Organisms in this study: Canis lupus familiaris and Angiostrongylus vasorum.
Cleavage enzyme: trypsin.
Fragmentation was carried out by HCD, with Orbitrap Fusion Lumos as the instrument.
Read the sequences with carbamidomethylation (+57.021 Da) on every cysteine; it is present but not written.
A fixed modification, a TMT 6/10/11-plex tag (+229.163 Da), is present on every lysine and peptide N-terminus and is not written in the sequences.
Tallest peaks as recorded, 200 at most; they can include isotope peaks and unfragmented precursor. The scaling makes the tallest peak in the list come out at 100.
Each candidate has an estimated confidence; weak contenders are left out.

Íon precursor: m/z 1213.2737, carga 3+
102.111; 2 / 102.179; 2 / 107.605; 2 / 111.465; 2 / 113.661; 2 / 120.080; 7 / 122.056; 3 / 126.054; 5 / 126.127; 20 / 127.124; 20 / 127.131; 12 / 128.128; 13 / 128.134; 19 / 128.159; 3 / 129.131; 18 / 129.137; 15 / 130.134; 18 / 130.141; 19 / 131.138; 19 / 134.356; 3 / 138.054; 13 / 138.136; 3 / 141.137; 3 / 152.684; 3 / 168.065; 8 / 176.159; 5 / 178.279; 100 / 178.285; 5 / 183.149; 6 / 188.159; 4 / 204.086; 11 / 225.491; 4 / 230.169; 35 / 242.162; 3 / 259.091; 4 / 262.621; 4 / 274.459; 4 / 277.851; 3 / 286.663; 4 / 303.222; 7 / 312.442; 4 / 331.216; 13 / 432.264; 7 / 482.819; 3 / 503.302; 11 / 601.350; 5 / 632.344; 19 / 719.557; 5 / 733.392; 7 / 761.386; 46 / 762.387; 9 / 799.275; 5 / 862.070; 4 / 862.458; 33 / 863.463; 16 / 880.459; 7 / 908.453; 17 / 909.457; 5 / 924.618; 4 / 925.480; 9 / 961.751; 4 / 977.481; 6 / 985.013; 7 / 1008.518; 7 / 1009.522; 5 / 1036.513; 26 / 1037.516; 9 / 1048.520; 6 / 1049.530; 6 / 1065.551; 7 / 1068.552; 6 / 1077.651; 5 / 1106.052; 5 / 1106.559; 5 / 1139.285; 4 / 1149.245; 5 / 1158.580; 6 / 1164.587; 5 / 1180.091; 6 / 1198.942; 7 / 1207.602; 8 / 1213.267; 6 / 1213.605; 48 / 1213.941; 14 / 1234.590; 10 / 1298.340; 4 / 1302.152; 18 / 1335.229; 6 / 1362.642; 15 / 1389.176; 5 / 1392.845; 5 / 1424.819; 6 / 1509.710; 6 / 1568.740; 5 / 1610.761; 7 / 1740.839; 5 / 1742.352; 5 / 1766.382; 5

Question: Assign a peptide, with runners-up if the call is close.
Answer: TTAEEFQPFFNEKTFGAGEADCGLRPLF
Certainty: 99%

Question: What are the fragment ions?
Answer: {"862.458": "y7", "977.481": "y8", "1048.520": "y9", "1234.590": "y11", "1362.642": "y13", "1509.710": "y14", "1610.761": "y15", "1106.052": "y18 2+", "331.216": "b1", "432.264": "b2", "503.302": "b3", "632.344": "b4", "761.386": "b5", "908.453": "b6", "1036.513": "b7", "1158.580": "b16-NH3 2+", "303.222": "a1", "733.392": "a5", "880.459": "a6", "1008.518": "a7", "1207.602": "parent-NH3 3+", "1213.267": "parent 3+", "601.350": "int(NEK)", "120.080": "imm(F)", "230.169": "cleaved tag", "126.127": "tag reporter", "127.124": "tag reporter", "127.131": "tag reporter", "128.128": "tag reporter", "128.134": "tag reporter", "129.131": "tag reporter", "129.137": "tag reporter", "130.134": "tag reporter", "130.141": "tag reporter", "131.138": "tag reporter", "762.387": "b5 iso1", "863.463": "y7 iso1", "909.457": "b6 iso1", "1009.522": "a7 iso1", "1037.516": "b7 iso1", "1049.530": "y9 iso1", "1106.559": "y18 2+ iso1"}